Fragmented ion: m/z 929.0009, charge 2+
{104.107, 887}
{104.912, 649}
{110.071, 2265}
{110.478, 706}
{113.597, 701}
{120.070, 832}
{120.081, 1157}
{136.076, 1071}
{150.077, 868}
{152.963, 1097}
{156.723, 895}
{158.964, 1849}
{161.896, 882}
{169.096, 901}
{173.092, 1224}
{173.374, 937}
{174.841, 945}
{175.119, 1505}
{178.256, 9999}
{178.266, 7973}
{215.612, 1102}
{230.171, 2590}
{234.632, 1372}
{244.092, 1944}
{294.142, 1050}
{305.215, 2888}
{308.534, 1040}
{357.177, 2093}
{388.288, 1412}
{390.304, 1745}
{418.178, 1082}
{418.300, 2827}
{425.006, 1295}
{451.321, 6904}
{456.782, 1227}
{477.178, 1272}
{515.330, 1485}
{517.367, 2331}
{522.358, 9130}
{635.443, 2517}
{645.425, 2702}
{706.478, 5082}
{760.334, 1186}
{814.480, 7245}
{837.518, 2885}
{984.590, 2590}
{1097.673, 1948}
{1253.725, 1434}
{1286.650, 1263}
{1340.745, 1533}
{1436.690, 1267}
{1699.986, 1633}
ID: TAMNVNEIFMAIAK[+304.2071] (prob. 0.99)
Mods: a TMTpro tag on K14
Molecular formula: C76[13C]7H138N18[15N]2O23S2
Calculated mass: 1855.9861 Da
Bond coverage: 10 of 13
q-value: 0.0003
From protein: Ras-related protein Rab-5C (Rab5c, P35278)
Position in protein: 167-180
Protein's organism: Mus musculus
Observed mass: 1855.987 Da
Labelled peaks:
y(1) +K[+304.2071]	451.321
y(2) +A	522.358
y(3) +I	635.443
y(4) +A	706.478
y(5) +M	837.518
y(6) +F	984.590
y(7) +I	1097.673
y(9) +NE	1340.745
b(2) +TA	173.092
b(4) +MN	418.178
b(7) +VNE	760.334
int(NEI)	357.177
imm F	120.081
cleaved tag	305.215

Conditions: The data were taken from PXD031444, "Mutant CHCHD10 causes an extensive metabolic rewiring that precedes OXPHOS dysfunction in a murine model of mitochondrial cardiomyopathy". Source organism: Mus musculus. The digestion used trypsin. MS instrument: Orbitrap Fusion Lumos | fragmentation: HCD.